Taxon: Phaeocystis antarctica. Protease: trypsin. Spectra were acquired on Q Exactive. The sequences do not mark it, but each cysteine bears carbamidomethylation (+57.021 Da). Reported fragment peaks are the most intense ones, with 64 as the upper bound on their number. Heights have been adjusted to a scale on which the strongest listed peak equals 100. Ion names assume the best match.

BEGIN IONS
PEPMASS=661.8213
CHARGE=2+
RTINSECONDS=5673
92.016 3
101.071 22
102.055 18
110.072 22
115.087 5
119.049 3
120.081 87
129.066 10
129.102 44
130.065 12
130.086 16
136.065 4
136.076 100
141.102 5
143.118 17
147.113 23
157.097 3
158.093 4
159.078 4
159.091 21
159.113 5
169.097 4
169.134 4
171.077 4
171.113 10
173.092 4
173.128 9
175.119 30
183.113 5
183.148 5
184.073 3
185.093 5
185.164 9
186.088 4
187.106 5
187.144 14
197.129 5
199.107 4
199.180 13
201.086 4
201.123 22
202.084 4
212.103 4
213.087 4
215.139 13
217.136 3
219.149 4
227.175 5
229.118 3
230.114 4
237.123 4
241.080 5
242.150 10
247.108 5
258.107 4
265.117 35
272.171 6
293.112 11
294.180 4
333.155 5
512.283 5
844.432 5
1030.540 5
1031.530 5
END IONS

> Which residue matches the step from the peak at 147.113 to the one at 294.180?
The match is phenylalanine (F): gap 147.067, residue mass 147.068.

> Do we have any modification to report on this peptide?
No, none.

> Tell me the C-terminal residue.
That is lysine (K).

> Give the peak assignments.
E immonium: 102.055
F immonium: 120.081
y1-H2O: 129.102
y1-NH3: 130.086
Y immonium: 136.076
y1: 147.113
a2: 265.117
b2: 293.112
y2: 294.180
FNA internal: 333.155
y4: 512.283
y7: 844.432
y9: 1030.540

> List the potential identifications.
YESVFNAFAFK
Probability: 0.95